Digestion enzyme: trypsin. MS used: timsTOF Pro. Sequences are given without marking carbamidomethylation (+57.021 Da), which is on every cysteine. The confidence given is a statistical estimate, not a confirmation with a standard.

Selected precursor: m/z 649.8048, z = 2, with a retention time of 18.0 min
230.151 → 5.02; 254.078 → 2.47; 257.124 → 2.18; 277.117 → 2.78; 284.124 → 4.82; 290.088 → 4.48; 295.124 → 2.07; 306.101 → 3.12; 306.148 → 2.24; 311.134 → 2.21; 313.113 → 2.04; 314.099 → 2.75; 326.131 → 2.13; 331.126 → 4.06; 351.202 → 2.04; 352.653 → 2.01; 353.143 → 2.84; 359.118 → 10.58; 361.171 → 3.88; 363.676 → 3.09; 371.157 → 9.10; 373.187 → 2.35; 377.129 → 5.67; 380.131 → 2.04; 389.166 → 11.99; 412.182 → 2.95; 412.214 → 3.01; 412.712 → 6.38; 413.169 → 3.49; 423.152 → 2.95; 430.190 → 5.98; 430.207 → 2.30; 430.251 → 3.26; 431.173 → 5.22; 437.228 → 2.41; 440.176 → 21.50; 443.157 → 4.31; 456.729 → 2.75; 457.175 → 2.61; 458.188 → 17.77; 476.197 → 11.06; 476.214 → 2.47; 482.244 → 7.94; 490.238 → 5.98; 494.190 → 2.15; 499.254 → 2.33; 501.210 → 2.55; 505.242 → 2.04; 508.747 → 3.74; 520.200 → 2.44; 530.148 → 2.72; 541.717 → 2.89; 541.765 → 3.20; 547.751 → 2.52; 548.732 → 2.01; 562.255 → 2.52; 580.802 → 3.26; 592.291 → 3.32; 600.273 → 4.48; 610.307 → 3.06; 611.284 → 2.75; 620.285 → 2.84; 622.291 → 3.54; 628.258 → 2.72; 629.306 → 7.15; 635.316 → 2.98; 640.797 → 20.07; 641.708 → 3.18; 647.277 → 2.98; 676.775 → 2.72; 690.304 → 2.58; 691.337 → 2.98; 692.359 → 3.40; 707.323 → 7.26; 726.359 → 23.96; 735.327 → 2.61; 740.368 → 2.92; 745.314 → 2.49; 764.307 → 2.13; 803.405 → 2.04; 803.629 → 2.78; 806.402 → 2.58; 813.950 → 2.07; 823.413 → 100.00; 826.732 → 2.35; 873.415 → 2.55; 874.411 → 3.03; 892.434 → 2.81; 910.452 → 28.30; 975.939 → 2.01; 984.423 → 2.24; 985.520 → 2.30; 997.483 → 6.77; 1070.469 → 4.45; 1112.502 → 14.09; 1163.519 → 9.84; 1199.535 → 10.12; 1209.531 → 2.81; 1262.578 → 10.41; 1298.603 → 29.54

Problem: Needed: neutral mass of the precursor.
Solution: 1297.595 Da [(m/z − 1.00728) × 2].

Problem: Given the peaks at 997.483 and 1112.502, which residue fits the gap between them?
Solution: Here the gap is 115.019, a match for aspartate (D) with its residue mass of 115.027.

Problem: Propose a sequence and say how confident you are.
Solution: VSDSSPPFMFGK (high)

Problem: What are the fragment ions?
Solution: [(284.124, "b3-H2O+"), (351.202, "y3+"), (361.171, "a4+"), (371.157, "b4-H2O+"), (377.129, "int(SDSS)"), (389.166, "b4+"), (412.214, "y7++"), (458.188, "b5-H2O+"), (476.197, "b5+"), (482.244, "y4+"), (490.238, "y9-H2O++"), (499.254, "y9++"), (547.751, "y10-H2O++"), (600.273, "y11++"), (620.285, "int(PPFMF)"), (629.306, "y5+"), (640.797, "prec-H2O++"), (726.359, "y6+"), (806.402, "y7-NH3+"), (823.413, "y7+"), (892.434, "y8-H2O+"), (910.452, "y8+"), (997.483, "y9+"), (1112.502, "y10+"), (1199.535, "y11+"), (1298.603, "prec+")]

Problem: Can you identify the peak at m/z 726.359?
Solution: m/z 726.359 corresponds to y6+, i.e. the last 6 residues (PFMFGK), charge 1+.

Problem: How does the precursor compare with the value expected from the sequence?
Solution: m/z calculated: 649.8079. Resulting error: -4.8 ppm.

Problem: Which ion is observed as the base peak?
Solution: m/z: 823.413 | Ion: y7+ | Description: the last 7 residues (PPFMFGK), charge 1+